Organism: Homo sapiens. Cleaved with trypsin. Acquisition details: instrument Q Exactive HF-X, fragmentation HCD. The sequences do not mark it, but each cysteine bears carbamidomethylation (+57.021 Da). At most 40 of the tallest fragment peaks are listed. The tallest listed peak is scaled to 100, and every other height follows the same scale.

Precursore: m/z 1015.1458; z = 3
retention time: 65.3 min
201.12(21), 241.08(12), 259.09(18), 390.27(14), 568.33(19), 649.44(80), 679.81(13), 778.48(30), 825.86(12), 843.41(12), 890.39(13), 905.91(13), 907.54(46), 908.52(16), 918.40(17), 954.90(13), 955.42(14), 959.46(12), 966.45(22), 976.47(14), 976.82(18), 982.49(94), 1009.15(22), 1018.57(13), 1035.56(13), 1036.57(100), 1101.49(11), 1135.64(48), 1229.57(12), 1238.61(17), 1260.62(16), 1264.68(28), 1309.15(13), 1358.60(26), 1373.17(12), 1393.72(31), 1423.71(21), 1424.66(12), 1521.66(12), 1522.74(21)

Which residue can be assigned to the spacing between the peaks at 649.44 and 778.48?
A gap of 129.04 fits glutamate (E), residue mass 129.04.

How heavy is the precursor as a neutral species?
Using (m/z − 1.00728) × 3, the mass is 3042.416 Da.

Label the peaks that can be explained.
390.27 → y4
649.44 → y6
778.48 → y7
907.54 → y8
1036.57 → y9
1135.64 → y10
568.33 → y10 2+
1264.68 → y11
1393.72 → y12
1238.61 → y20 2+
201.12 → b2
843.41 → b7
1101.49 → b9
1229.57 → b10
1358.60 → b11
679.81 → b11 2+
1521.66 → b12
825.86 → b13 2+
890.39 → b14 2+
954.90 → b15 2+
1018.57 → y9-H2O
1373.17 → y23-H3PO4 2+
1423.71 → y24-H3PO4 2+
955.42 → b8-NH3
1260.62 → b11-H3PO4
905.91 → b15-H3PO4 2+
982.49 → precursor-H3PO4 3+
1009.15 → precursor-H2O 3+
241.08 → int EE-H2O
259.09 → int EE

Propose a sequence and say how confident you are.
VTEGT(ph)IR(+6)EEQEYEEEVEEEPR(+6)PAAK(+4)
Estimated confidence: 98%

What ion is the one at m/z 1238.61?
The identity of the m/z 1238.61 peak is y20 2+: the last 20 residues (IREEQEYEEEVEEEPRPAAK), charge 2+.